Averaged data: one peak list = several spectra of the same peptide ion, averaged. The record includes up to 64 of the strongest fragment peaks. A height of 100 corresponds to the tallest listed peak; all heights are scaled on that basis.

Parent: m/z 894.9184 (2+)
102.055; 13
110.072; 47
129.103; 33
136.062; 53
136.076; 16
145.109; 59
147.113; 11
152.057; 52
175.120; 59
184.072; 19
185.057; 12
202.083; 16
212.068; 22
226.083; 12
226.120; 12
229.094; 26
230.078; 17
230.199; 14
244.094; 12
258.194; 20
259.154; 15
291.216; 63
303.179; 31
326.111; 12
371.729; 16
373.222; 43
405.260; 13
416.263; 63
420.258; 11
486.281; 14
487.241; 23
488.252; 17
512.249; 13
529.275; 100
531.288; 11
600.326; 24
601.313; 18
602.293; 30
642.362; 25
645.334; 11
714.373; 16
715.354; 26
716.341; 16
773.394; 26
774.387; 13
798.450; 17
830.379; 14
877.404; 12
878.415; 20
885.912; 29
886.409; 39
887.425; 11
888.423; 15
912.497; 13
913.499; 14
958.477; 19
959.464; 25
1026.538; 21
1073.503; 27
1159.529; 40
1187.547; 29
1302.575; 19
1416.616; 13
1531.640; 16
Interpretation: [+144.1021]-DINDNDDY[+79.9663]VLPK[+144.1021]
Reliability: very likely, 95%
Could also be: none
Mods: an iTRAQ 4-plex tag on the N-terminus, phosphorylation on Y8 and an iTRAQ 4-plex tag on K12 | Molecular formula: C69[13C]6H118N17[15N]2O29P | Intensity explained: 26% | Backbone bonds with an ion: 6 of 11 | Order taken from the database: D1-I2, D7-P11
Peaks accounted for:
291.216	y(1)
145.109	intact tag
373.222	b(2)
886.409	parent-NH3^2+
602.293	b(4)
885.912	parent-H2O^2+
1187.547	y(8)
1073.503	y(7)
1302.575	y(9)
958.477	y(6)
136.076	Imm-Y
716.341	b(5)
1416.616	y(10)

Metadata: Source species: Plasmodium falciparum. Fragmentation type: HCD.